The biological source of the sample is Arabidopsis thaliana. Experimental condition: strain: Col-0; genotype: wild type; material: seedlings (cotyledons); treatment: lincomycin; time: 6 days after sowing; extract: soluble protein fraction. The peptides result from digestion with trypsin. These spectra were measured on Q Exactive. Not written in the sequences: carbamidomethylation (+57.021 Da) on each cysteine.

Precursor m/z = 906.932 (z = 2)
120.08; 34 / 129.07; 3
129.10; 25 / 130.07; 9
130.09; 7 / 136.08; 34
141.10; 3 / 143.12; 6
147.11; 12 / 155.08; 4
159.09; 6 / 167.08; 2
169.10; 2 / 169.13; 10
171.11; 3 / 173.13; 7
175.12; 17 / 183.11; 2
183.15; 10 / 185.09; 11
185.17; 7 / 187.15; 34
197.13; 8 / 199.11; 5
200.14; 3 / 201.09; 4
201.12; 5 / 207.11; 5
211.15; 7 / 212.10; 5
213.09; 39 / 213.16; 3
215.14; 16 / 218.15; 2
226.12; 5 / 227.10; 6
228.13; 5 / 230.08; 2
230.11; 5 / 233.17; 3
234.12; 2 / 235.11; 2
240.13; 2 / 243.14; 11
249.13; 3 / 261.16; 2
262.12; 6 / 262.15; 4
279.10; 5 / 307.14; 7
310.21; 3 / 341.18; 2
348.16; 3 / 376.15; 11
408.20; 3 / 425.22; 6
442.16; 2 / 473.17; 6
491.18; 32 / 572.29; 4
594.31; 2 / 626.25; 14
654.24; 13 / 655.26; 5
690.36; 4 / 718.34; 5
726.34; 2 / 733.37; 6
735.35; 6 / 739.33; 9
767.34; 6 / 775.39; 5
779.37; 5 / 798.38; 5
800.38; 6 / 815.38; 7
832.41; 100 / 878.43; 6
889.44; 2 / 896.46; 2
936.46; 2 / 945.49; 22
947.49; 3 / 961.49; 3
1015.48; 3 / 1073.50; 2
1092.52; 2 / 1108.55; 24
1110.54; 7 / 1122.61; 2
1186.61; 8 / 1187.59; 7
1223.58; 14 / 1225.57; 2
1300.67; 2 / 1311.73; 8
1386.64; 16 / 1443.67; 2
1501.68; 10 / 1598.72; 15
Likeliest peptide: TIPDYDYLPYFYSR [high, 99%]
Molecular formula: C88H117N17O25; Calculated monoisotopic mass: 1811.8407 Da; Matched intensity: 59%; Backbone bonds with an ion: 12 of 13; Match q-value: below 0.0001; Observed mass: 1811.849 Da; Order not shown by the fragments: T1-I2
Fragment ions:
imm F 120.08
imm Y 136.08
y1 175.12
int IP-CO 183.15
int PD-CO 185.09
a2 187.15
b2-H2O 197.13
int IP 211.15
int PD 213.09
b2 215.14
y2 262.15
int DY 279.10
int PDY 376.15
y3-NH3 408.20
y3 425.22
int PDYD 491.18
y4 572.29
int PDYDY 654.24
y5 735.35
y6-NH3 815.38
y6 832.41
y7 945.49
y8 1108.55
y9 1223.58
y10 1386.64
y11 1501.68
y12 1598.72